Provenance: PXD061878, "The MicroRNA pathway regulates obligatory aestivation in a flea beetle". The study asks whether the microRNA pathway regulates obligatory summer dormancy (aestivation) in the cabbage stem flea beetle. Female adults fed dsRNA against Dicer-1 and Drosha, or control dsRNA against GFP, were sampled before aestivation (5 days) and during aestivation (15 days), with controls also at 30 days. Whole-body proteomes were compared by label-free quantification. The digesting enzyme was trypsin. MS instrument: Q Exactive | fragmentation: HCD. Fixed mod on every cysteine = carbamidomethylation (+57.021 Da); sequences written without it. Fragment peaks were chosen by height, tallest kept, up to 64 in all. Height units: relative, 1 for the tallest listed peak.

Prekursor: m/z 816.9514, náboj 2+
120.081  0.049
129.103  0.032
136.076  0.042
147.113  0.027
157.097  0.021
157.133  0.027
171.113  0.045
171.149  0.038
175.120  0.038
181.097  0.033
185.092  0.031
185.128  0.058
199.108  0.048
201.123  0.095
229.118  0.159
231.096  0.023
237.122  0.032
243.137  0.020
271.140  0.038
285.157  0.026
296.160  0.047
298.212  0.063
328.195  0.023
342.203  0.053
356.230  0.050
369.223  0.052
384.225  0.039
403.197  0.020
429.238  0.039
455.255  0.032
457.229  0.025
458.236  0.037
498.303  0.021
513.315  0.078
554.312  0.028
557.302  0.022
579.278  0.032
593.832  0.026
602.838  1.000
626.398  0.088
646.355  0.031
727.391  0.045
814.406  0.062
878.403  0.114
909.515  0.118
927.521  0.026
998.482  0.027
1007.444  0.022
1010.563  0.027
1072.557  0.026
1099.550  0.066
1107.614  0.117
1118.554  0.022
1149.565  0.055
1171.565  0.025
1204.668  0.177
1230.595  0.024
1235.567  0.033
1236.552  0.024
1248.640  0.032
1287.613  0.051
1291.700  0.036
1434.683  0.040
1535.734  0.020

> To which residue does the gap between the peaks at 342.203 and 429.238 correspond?
The distance between the peaks is 87.035, which fits the residue mass of serine (S), 87.032.

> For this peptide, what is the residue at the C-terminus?
R, that is, arginine.

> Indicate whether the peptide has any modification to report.
No, there is none to report.

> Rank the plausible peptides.
VELSPPTPADIPQIR (confident, 99%)

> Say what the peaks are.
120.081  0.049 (n/a)
129.103  0.032 (n/a)
136.076  0.042 (n/a)
147.113  0.027 (n/a)
157.097  0.021 (SP-CO internal)
157.133  0.027 (n/a)
171.113  0.045 (PT-CO internal)
171.149  0.038 (n/a)
175.120  0.038 (y1)
181.097  0.033 (PT-H2O internal)
185.092  0.031 (SP internal)
185.128  0.058 (n/a)
199.108  0.048 (PT internal)
201.123  0.095 (a2)
229.118  0.159 (b2)
231.096  0.023 (n/a)
237.122  0.032 (n/a)
243.137  0.020 (n/a)
271.140  0.038 (n/a)
285.157  0.026 (n/a)
296.160  0.047 (PPT internal)
298.212  0.063 (n/a)
328.195  0.023 (n/a)
342.203  0.053 (b3)
356.230  0.050 (n/a)
369.223  0.052 (n/a)
384.225  0.039 (n/a)
403.197  0.020 (n/a)
429.238  0.039 (b4)
455.255  0.032 (n/a)
457.229  0.025 (n/a)
458.236  0.037 (n/a)
498.303  0.021 (n/a)
513.315  0.078 (y4)
554.312  0.028 (y10^2)
557.302  0.022 (n/a)
579.278  0.032 (PPTPAD internal)
593.832  0.026 (y11-H2O^2)
602.838  1.000 (y11^2)
626.398  0.088 (y5)
646.355  0.031 (y12^2)
727.391  0.045 (n/a)
814.406  0.062 (n/a)
878.403  0.114 (n/a)
909.515  0.118 (y8)
927.521  0.026 (n/a)
998.482  0.027 (n/a)
1007.444  0.022 (n/a)
1010.563  0.027 (y9)
1072.557  0.026 (n/a)
1099.550  0.066 (n/a)
1107.614  0.117 (y10)
1118.554  0.022 (n/a)
1149.565  0.055 (n/a)
1171.565  0.025 (n/a)
1204.668  0.177 (y11)
1230.595  0.024 (n/a)
1235.567  0.033 (n/a)
1236.552  0.024 (n/a)
1248.640  0.032 (n/a)
1287.613  0.051 (n/a)
1291.700  0.036 (y12)
1434.683  0.040 (n/a)
1535.734  0.020 (n/a)